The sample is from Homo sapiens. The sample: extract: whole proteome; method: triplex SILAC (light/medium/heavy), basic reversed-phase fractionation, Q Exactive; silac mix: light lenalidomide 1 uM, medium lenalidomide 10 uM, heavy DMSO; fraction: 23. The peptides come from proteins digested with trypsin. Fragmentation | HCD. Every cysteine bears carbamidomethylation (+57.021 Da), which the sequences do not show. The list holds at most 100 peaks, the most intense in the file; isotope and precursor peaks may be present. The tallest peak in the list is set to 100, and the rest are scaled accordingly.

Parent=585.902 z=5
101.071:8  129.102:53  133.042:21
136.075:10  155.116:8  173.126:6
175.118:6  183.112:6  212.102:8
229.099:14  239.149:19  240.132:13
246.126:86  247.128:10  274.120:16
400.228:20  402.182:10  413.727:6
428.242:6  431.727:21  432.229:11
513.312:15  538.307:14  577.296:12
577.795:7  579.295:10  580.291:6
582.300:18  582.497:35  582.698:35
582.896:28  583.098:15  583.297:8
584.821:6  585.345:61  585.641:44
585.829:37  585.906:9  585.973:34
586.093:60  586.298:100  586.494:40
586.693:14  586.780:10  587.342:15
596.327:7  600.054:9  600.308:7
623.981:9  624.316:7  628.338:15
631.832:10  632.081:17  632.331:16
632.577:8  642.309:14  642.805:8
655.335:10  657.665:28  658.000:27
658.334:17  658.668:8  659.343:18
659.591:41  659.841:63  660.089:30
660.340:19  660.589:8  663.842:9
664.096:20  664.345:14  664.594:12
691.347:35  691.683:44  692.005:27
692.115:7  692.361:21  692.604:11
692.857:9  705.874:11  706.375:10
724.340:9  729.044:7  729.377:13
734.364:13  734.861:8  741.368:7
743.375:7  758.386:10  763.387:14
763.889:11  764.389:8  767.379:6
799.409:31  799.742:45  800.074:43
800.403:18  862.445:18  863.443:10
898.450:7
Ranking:
* CLQKPNLTTDTKDKEYKPHDIPQR [near certain]
Mods: only the fixed ones
Elemental formula: C126H205N37O41S
Calculated monoisotopic mass: 2924.4814 Da
Intensity explained: 44%
Bonds covered: 14 of 23
Precursor neutral mass: 2924.474 Da
Order taken from the database: C1-L2, P5-N6, D10-K12, K14-K17, P18-H19, P22-Q23
Fragment ions: 175.12 (y1), 400.23 (y3), 513.31 (y4), 628.34 (y5), 862.45 (y7), 431.73 (y7 2+), 705.87 (y11 2+), 763.39 (y12 2+), 623.98 (y15 3+), 657.67 (y16 3+), 691.35 (y17 3+), 729.04 (y18 3+), 799.41 (y20 3+), 274.12 (b2), 402.18 (b3), 741.37 (b6), 724.34 (b6-NH3), 133.04 (a1), 246.13 (a2), 582.30 (parent-H2O 5+), 582.50 (parent-NH3 5+), 212.10 (PN internal), 642.31 (PNLTTD internal), 101.07 (immonium Q), 136.08 (immonium Y), 247.13 (a2 M+1), 432.23 (y7 2+ M+1), 582.70 (parent-NH3 5+ M+1), 582.90 (parent-NH3 5+ M+2), 583.10 (parent-NH3 5+ M+3), 624.32 (y15 3+ M+1), 658.00 (y16 3+ M+1), 658.33 (y16 3+ M+2), 658.67 (y16 3+ M+3), 691.68 (y17 3+ M+1), 706.38 (y11 2+ M+1), 729.38 (y18 3+ M+1), 763.89 (y12 2+ M+1), 764.39 (y12 2+ M+2), 799.74 (y20 3+ M+1), 800.07 (y20 3+ M+2), 800.40 (y20 3+ M+3), 863.44 (y7 M+1)